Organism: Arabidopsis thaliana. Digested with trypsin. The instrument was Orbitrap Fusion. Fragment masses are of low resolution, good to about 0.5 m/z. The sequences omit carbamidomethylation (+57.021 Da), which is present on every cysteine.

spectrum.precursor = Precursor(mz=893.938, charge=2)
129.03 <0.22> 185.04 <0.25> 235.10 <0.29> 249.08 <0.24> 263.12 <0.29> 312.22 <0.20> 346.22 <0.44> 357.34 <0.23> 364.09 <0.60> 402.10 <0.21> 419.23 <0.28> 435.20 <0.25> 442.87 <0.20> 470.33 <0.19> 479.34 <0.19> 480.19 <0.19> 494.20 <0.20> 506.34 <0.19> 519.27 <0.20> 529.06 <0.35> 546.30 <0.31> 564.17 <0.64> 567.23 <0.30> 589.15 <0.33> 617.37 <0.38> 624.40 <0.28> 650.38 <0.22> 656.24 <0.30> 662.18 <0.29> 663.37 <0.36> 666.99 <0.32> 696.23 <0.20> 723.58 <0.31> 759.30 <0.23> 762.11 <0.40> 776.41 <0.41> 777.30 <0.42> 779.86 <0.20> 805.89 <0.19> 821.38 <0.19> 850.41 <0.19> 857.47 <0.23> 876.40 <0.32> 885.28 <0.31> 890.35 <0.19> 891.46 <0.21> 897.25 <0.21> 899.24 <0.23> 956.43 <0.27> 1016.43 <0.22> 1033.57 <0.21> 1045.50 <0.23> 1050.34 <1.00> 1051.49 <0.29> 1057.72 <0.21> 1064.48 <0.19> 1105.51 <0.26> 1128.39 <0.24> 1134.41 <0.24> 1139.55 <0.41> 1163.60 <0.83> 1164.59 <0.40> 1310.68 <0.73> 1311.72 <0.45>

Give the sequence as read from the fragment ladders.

The precursor sits at m/z 893.938 with charge 2+, so the neutral mass is 1785.861 Da.

For the y series, read from the C-terminus and start from water plus a proton (19.018):
y ion 435.20: +416.18 = a stretch that the mass alone does not identify
y ion 564.17: +128.97 = E
y ion 663.37: +99.20 = V
y ion 776.41: +113.04 = L/I
y ion 890.35: +113.94 = N
y ion 1050.34: +159.99 = C(+57.02)
y ion 1163.60: +113.26 = L/I
y ion 1310.68: +147.08 = F
Taking the last y ion from MH+ leaves 476.19 = a stretch that the mass alone does not identify

Start at 1.007 (a proton) and follow the b series from the N-terminus:
b2 263.12: +262.11 = tentatively D + F, or D + M(+15.99), or M + M, or V + Y, order unknown
b3 364.09: +100.97 = T
b5 624.40: +260.31 = tentatively E + M, or F + L/I, or L/I + M(+15.99), or P + Y, order unknown

Given the precursor mass, the b ion at 364.09 and the y ion at 1310.68 break bonds that are 113.11 apart: L/I

Combined: {262.11}TLFLCNLVE{416.18}. These steps give only the mass of each gap. Read L as L or I.

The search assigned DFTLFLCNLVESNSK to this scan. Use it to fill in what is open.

Gap 262.11 -> DF (262.095)
Gap 416.18 -> SNSK (416.202)
Whole peptide: calculated 1785.861 Da, measured 1785.861.

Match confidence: 99%
Ion assignments: 435.20 y4, 564.17 y5, 663.37 y6, 776.41 y7, 890.35 y8, 1050.34 y9, 1163.60 y10, 1310.68 y11, 656.24 y11 2+, 263.12 b2, 364.09 b3, 624.40 b5, 129.03 y1-H2O, 546.30 y5-H2O, 346.22 b3-H2O, 235.10 a2, 885.28 parent-H2O 2+, 1051.49 y9 isotope, 1164.59 y10 isotope, 1311.72 y11 isotope